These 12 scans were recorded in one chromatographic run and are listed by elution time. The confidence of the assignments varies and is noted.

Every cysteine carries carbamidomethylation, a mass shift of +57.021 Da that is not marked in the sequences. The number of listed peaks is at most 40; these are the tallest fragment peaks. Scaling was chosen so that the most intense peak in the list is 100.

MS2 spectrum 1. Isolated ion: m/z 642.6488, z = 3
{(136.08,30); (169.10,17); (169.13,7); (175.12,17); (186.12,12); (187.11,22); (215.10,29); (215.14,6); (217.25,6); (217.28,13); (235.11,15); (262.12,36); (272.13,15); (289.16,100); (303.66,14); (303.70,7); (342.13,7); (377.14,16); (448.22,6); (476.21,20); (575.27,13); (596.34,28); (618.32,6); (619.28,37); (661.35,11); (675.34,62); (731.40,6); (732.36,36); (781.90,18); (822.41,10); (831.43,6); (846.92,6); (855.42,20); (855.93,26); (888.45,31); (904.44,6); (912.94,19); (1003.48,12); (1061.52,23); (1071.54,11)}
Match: no peptide assigned

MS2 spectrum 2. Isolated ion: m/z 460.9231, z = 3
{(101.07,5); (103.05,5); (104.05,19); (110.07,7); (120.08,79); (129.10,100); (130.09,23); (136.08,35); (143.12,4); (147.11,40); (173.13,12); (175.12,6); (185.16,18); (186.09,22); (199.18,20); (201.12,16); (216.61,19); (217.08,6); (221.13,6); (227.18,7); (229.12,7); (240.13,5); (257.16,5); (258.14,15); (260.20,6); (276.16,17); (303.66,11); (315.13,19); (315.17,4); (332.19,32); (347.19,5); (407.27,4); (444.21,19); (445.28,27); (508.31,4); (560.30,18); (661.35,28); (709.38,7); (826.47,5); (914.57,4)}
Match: MKISLFTDIGQK
Assignment confidence: 0.90
Close rivals: n/a
Molecular formula: C62H105N15O18S | Bonds covered: 5 of 11 | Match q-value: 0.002 | Protein: protein-serine/threonine phosphatase (IGS65_005505, A0AAX1K4X2) | Protein's organism: Streptococcus mutans
Fragment ions: imm. Q = 101.07, imm. M = 104.05, imm. F = 120.08, y1-H2O = 129.10, y1-NH3 = 130.09, y1 = 147.11, int IS-CO = 173.13, int GQ = 186.09, int IS = 201.12, int TD = 217.08, int DI = 229.12, y2-NH3 = 258.14, y3-NH3 = 315.17, y3 = 332.19, y4 = 445.28, y5 = 560.30, y6 = 661.35

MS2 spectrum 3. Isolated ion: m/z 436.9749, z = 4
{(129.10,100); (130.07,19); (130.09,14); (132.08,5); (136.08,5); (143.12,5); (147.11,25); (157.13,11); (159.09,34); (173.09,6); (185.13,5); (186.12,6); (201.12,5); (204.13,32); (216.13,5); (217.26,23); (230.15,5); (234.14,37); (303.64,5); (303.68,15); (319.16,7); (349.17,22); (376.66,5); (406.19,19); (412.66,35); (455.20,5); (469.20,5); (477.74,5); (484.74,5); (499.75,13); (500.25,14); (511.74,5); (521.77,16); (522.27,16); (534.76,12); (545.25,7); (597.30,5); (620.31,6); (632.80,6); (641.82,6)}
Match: none found

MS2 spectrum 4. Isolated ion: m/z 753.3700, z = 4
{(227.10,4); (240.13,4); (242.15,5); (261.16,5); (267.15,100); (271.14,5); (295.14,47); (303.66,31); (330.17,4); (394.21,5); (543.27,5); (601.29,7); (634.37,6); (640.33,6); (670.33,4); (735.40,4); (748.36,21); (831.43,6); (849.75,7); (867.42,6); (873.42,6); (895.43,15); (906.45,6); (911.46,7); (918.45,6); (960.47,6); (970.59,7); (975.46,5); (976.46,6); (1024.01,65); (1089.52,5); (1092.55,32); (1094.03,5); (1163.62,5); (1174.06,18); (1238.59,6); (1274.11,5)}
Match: none found

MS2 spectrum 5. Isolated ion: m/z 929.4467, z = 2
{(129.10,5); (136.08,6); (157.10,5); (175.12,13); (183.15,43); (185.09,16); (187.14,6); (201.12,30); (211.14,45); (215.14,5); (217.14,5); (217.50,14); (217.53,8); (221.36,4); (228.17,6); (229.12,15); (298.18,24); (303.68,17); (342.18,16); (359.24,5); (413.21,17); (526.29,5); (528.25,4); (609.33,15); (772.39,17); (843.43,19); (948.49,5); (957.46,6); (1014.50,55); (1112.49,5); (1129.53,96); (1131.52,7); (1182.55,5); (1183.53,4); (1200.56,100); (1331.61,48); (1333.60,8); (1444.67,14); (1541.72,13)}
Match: unknown

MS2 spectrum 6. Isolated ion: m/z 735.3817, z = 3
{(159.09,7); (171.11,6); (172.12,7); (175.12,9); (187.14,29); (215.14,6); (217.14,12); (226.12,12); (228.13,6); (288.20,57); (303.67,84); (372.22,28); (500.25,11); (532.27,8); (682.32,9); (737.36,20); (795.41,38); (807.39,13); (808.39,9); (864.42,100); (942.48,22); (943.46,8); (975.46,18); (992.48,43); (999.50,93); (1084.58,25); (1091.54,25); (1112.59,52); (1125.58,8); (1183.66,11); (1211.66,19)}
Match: RPQDQGLFGIVQGAGFEDLR via the M+1 peak
Assignment confidence: 0.90
Close rivals: n/a
Molecular formula: C97H151N29O30 | Bonds covered: 11 of 19
Fragment ions: int GL = 171.11, y1 = 175.12, int PQ = 226.12, int VQ = 228.13, y2 = 288.20, b9++ = 500.25, y4 = 532.27, b6 = 682.32, b7 = 795.41, y7 = 807.39, y8 = 864.42, b8 = 942.48, y9-NH3 = 975.46, y9 = 992.48, b9 = 999.50, a10 = 1084.58, y10 = 1091.54, b10 = 1112.59, a11 = 1183.66, b11 = 1211.66

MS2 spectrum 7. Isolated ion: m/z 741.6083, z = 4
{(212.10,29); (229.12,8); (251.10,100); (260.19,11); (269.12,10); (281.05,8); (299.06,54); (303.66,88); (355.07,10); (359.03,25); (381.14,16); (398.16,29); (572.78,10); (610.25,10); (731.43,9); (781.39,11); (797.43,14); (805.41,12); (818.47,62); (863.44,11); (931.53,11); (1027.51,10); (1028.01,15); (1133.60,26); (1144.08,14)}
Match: unknown

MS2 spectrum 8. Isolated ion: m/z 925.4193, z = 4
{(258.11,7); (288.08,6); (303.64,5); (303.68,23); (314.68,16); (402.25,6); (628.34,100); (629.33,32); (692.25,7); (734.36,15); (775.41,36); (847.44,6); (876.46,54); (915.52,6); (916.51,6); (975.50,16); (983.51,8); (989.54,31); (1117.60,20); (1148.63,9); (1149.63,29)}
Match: unknown

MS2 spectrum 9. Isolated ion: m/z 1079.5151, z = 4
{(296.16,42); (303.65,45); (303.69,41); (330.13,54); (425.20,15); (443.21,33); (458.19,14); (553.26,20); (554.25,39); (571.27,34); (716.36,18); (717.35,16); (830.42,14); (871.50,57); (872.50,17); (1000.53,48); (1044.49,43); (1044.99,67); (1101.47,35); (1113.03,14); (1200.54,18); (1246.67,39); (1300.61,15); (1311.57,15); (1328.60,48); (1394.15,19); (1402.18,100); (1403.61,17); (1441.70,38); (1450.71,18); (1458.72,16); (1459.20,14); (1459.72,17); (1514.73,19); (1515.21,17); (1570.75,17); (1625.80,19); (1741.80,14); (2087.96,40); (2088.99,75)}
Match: no reliable match

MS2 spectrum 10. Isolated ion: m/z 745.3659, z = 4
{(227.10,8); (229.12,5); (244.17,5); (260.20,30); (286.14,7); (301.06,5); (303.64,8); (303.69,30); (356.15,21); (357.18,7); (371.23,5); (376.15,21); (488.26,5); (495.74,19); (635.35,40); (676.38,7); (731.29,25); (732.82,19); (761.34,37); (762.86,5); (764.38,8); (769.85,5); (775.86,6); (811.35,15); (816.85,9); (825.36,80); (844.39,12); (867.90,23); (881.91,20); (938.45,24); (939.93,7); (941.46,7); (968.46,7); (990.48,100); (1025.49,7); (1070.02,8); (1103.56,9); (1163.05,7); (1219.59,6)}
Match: no reliable match

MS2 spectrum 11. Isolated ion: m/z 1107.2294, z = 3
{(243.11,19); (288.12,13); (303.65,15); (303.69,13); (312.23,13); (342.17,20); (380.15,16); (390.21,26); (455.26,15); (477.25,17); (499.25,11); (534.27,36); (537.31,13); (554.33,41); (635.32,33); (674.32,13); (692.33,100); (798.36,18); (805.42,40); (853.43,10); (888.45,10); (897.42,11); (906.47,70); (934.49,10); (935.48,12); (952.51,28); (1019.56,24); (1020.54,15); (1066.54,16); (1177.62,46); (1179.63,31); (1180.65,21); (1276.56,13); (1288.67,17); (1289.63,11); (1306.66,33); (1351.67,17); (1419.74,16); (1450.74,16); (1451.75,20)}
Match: no confident match
Some peaks fit a peptide that may have been co-isolated: VLVNQPDSVGGIGDVYTDALQASLTLGTGSWGK [z=3] - b3 = 312.23, y3 = 390.21, y4 = 477.25, y5 = 534.27, b5 = 554.33, y6 = 635.32, y7 = 692.33, y8 = 805.42, y9 = 906.47, b9 = 952.51, y12 = 1177.62

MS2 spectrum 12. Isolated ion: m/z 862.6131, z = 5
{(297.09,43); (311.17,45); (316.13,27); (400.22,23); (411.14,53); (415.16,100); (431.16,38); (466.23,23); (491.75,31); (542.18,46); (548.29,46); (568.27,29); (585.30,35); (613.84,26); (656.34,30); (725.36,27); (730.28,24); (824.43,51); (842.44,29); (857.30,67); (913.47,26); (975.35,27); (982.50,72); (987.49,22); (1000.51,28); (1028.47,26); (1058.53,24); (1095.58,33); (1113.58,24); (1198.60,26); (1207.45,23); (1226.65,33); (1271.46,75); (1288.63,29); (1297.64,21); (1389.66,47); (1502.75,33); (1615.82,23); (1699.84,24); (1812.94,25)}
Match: unidentified

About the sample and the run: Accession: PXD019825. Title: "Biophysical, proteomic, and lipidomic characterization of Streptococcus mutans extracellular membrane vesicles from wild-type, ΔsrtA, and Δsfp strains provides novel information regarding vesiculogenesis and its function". The specimen is from Streptococcus mutans serotype C. Recorded for this sample: material: cytoplasmic membrane; medium: Terleckyj defined medium; genotype: wild type. Proteolysis: trypsin. Spectra were acquired on Q Exactive HF.